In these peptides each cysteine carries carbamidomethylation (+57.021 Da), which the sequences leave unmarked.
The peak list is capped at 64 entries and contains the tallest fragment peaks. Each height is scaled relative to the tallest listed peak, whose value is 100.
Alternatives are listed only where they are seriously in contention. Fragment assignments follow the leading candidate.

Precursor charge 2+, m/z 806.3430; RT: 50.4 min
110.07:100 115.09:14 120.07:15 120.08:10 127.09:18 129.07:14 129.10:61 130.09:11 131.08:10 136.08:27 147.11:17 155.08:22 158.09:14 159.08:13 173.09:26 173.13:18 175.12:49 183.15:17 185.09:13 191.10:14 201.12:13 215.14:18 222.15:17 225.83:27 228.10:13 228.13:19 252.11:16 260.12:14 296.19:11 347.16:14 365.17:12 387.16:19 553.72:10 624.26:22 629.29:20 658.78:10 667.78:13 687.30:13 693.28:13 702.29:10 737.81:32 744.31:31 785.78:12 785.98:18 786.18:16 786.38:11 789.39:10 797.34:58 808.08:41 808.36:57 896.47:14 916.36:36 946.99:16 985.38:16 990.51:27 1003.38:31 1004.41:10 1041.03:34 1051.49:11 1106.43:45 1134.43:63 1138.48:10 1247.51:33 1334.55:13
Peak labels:
m/z 120.07: y1
m/z 173.09: y2-18
m/z 191.10: y2
m/z 260.12: y3-18
m/z 347.16: y4-18
m/z 365.17: y4
m/z 387.16: b3
m/z 624.26: b11^2
m/z 629.29: b5
m/z 658.78: b12-18^2
m/z 667.78: b12^2
m/z 702.29: b13-18^2
m/z 737.81: b14-18^2
m/z 744.31: b6
m/z 797.34: parent-18^2
m/z 916.36: b8
m/z 985.38: b9-18
m/z 1003.38: b9
m/z 1134.43: b10
m/z 1247.51: b11
m/z 1334.55: b12
Assignment: RDDIEDGDSMISSAT, 0.99
Modifications: none | Precursor mass error: -1.0 ppm | Matched intensity: 35% | Bonds covered: 10 of 14 | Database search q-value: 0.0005 | Residues the ladder does not order: R1-D3, I4-E5, G7-D8

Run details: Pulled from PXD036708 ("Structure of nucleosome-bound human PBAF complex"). The sample analysed here came from Homo sapiens. Sample details: strain: Expi293F; material: purified recombinant PBAF complex bound to acetylated nucleosome; treatment: DSS cross-linking with ADP-BeF3. The protein sample was treated with trypsin for digestion. Which instrument and fragmentation? Q Exactive and HCD.